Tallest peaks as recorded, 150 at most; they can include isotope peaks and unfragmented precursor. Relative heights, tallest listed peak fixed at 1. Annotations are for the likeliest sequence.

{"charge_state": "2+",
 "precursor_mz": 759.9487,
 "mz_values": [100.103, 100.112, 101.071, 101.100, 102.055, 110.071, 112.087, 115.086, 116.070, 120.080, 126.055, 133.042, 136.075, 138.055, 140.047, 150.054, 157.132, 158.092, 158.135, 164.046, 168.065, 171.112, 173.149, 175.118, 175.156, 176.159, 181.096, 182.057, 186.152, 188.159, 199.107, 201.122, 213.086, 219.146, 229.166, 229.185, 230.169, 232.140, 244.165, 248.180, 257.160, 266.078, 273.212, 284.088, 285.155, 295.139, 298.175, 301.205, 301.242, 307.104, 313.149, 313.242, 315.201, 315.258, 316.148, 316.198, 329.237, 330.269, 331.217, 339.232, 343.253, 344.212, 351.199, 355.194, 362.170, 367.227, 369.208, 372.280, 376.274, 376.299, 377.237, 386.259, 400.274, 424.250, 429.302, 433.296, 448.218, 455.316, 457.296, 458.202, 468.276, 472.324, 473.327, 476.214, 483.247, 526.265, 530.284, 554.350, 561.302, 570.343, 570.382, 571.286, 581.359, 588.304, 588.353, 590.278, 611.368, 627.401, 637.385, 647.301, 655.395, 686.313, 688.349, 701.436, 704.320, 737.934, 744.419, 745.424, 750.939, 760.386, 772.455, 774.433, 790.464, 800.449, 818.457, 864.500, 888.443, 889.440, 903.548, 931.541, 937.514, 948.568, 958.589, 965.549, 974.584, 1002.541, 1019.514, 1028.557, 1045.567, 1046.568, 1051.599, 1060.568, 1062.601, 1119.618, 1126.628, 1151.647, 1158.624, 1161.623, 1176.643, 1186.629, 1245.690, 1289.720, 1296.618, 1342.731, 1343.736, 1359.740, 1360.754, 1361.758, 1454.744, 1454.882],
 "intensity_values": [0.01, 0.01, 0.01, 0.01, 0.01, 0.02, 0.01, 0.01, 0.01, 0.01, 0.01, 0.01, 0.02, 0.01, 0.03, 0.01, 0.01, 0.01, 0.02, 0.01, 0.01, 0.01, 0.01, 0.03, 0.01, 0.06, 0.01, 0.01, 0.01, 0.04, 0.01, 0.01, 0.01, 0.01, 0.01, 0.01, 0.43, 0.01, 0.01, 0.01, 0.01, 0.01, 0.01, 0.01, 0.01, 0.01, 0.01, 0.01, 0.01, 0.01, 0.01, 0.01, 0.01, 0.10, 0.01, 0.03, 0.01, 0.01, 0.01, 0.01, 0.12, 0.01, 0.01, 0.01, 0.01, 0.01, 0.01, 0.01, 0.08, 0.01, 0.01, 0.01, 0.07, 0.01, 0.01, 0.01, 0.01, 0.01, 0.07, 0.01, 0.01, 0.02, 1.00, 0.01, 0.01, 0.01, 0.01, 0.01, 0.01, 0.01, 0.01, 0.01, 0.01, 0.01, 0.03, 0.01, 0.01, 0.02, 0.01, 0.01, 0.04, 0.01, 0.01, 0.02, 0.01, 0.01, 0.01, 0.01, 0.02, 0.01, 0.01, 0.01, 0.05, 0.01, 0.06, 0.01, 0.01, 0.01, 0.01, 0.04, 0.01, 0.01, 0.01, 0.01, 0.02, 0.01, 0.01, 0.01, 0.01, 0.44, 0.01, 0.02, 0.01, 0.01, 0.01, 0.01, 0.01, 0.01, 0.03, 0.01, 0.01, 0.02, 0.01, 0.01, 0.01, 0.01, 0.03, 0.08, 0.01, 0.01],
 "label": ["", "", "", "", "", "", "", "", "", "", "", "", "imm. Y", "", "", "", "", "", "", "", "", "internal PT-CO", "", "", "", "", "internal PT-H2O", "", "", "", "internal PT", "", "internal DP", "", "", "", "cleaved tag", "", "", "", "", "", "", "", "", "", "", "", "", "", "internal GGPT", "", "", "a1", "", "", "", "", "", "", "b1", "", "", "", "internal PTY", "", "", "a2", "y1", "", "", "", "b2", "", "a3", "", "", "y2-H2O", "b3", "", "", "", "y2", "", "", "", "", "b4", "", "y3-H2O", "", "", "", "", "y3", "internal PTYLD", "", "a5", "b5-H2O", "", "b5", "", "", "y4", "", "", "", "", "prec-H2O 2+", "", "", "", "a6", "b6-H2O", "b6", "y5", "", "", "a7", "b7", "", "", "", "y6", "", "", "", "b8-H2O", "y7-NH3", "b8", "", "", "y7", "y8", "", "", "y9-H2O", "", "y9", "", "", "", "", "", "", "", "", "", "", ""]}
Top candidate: [TMT6plex]-IGGPTYLDPK[TMT6plex] 99%
Mods: a TMT 6/10/11-plex tag on the N-terminus and a TMT 6/10/11-plex tag on K10; Chemical formula: C65[13C]8H117N13[15N]2O19; Matched intensity: 76%; Bonds covered: 9 of 9; From protein: Uncharacterized protein (NEMVEDRAFT_v1g213276, A7SJM1); Position in protein: 109-118; Observed mass: 1517.883 Da; Order not fixed by the main ion series: none

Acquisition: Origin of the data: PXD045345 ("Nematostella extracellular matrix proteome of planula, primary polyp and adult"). Organism of origin: Nematostella vectensis. Sample conditions: material: decellularized mesoglea (extracellular matrix). Digest: trypsin. The instrument in this experiment was Q Exactive.